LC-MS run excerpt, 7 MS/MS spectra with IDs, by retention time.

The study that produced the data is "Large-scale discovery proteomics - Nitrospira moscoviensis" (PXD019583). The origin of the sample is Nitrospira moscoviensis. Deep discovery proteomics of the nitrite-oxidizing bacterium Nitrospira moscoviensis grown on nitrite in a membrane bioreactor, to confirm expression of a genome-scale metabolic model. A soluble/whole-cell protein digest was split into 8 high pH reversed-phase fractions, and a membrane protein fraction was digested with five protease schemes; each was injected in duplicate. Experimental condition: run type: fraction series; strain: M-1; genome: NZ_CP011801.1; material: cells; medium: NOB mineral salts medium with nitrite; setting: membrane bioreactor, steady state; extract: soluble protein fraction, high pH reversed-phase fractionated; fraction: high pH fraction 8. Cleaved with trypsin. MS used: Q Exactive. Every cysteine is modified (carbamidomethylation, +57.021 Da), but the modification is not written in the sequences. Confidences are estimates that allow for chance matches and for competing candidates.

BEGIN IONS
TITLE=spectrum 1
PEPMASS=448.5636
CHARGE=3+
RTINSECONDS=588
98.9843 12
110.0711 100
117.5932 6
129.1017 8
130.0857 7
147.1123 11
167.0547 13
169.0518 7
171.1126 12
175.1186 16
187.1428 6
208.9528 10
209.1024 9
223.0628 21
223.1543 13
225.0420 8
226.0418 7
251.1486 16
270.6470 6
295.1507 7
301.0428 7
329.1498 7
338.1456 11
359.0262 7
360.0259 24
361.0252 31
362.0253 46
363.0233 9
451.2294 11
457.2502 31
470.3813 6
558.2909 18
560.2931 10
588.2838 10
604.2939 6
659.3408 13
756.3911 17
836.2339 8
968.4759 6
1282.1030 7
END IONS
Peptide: HLAEHPTTPANR (99%)
Bonds covered: 7 of 11
Protein: Cation efflux system protein CzcA (czcA, A0A0K2GDU9)
Taxon: Nitrospira moscoviensis
Matched peaks:
175.1186,y1+
457.2502,y4+
558.2909,y5+
659.3408,y6+
756.3911,y7+
251.1486,b2+
451.2294,b4+
588.2838,b5+
270.6470,y5-H2O++
223.1543,a2+
560.2931,a5+
338.1456,int AEH
110.0711,imm H

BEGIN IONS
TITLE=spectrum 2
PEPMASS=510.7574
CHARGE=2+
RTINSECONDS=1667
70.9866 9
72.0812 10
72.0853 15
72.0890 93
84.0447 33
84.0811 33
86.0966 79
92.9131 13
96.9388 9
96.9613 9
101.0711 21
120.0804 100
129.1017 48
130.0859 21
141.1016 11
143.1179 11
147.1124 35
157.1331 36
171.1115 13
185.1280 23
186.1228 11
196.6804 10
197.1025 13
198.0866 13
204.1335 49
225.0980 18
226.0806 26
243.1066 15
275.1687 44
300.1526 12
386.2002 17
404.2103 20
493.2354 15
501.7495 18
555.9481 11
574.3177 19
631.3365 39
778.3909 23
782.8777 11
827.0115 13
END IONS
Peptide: QNFGGIEAGK (99%)
Bonds covered: 7 of 9
Protein: Outer membrane protein beta-barrel domain-containing protein (NITMOv2_0306, A0A0K2G798)
Taxon: Nitrospira moscoviensis
Matched peaks:
147.1124,y1+
204.1335,y2+
275.1687,y3+
404.2103,y4+
574.3177,y6+
631.3365,y7+
778.3909,y8+
243.1066,b2+
129.1017,y1-H2O+
130.0859,y1-NH3+
186.1228,y2-H2O+
386.2002,y4-H2O+
225.0980,b2-H2O+
226.0806,b2-NH3+
101.0711,a1+
501.7495,prec-H2O++
143.1179,int GI-CO
171.1115,int GI
300.1526,int GIE
84.0447,imm E-H2O
84.0811,imm K-NH3
86.0966,imm L/I
120.0804,imm F

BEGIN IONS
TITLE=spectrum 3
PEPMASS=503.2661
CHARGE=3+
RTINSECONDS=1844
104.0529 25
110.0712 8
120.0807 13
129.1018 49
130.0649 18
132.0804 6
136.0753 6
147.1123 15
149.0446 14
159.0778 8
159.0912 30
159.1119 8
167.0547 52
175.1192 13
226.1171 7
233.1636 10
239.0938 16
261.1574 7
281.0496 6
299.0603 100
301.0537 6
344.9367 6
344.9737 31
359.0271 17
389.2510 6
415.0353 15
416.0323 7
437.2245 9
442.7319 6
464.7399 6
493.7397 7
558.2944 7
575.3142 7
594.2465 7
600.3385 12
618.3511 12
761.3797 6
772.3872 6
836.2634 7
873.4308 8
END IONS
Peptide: KFLADWETQNKK (90%)
Bonds covered: 4 of 11
Protein: Probable transaldolase (tal, A0A0K2G788)
Taxon: Nitrospira moscoviensis
Matched peaks:
147.1123,y1+
618.3511,y5+
389.2510,b3+
575.3142,b5+
129.1018,y1-H2O+
600.3385,y5-H2O+
558.2944,b5-NH3+
873.4308,b7-NH3+
120.0807,imm F
159.0912,imm W

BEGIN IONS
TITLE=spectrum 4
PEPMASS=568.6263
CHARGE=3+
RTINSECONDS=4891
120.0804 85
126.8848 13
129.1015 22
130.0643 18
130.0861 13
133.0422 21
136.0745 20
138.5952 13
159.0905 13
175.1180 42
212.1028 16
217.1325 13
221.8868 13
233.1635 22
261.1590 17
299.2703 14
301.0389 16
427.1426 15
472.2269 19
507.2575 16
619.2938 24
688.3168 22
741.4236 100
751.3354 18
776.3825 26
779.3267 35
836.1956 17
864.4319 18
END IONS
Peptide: RWEFCLAPNELLR (90%)
Bonds covered: 5 of 12
Protein: 7,8-dihydroneopterin aldolase (NITMOv2_1436, A0A0K2GA86)
Taxon: Nitrospira moscoviensis
Matched peaks:
175.1180,y1+
741.4236,y6+
472.2269,b3+
619.2938,b4+
779.3267,b5+
751.3354,a5+
212.1028,int PN
120.0804,imm F
133.0422,imm C(cam)
159.0905,imm W

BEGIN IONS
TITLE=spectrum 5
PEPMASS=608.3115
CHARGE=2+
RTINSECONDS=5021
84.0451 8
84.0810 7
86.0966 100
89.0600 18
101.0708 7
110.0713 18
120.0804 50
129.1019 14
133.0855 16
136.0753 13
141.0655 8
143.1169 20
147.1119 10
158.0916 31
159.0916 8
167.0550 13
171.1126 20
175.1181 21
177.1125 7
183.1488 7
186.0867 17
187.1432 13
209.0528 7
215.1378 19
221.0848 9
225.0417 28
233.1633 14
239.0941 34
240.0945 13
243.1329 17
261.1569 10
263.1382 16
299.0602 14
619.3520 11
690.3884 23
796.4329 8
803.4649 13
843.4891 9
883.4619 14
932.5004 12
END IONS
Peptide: NAFSYLMTLR (90%)
Bonds covered: 4 of 9
Protein: VTT domain-containing protein (NITMOv2_1010, A0A0K2GA40)
Taxon: Nitrospira moscoviensis
Matched peaks:
175.1181,y1+
796.4329,y6+
883.4619,y7+
186.0867,b2+
158.0916,a2+
86.0966,imm L/I
120.0804,imm F
136.0753,imm Y

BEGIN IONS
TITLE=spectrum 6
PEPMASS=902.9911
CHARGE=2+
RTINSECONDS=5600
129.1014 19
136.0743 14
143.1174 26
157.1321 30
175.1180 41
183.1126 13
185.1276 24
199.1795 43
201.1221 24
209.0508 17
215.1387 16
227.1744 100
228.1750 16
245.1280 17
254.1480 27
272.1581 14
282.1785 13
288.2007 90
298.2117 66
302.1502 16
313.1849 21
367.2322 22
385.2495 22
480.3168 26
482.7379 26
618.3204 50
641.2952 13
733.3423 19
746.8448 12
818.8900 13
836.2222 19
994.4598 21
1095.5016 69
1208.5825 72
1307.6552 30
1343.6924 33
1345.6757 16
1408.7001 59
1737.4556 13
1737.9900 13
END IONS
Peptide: LLAVTVLTNFDSQDLR (99%)
Bonds covered: 11 of 15
Protein: Orotidine 5'-phosphate decarboxylase (pyrF, A0A0K2GJ42)
Taxon: Nitrospira moscoviensis
Matched peaks:
175.1180,y1+
288.2007,y2+
618.3204,y5+
733.3423,y6+
994.4598,y8+
1095.5016,y9+
1208.5825,y10+
1307.6552,y11+
1408.7001,y12+
227.1744,b2+
298.2117,b3+
480.3168,b5-H2O+
199.1795,a2+
157.1321,int LA-CO
183.1126,int VT-H2O
185.1276,int LA
201.1221,int VT
215.1387,int LT
254.1480,int AVT-H2O
272.1581,int AVT
228.1750,b2+ iso1

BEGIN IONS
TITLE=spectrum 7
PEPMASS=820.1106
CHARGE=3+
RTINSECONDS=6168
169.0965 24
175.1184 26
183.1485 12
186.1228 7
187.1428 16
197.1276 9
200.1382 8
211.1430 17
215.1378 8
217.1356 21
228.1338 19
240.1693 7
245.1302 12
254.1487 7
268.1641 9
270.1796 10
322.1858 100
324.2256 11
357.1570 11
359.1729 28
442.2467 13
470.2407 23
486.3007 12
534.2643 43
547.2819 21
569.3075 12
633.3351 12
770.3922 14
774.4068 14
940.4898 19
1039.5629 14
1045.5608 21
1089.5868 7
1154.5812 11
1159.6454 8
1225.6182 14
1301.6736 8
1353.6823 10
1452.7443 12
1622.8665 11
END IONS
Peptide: GPLPAMGLVGIVQADVGLHVPDFR (99%)
Bonds covered: 14 of 23
Protein: Probable replication restart protein PriA (priA, A0A0K2G6Q3)
Taxon: Nitrospira moscoviensis
Matched peaks:
175.1184,y1+
322.1858,y2+
534.2643,y4+
633.3351,y5+
770.3922,y6+
442.2467,y7++
940.4898,y8+
1039.5629,y9+
1154.5812,y10+
1225.6182,y11+
1353.6823,y12+
1452.7443,y13+
1622.8665,y15+
268.1641,b3+
774.4068,y14-H2O++
240.1693,a3+
169.0965,int PA
183.1485,int PL-CO
197.1276,int VP
200.1382,int VQ-CO
211.1430,int PL
228.1338,int VQ
270.1796,int GLV
357.1570,int PAMG
470.2407,int PAMGL
569.3075,int PAMGLV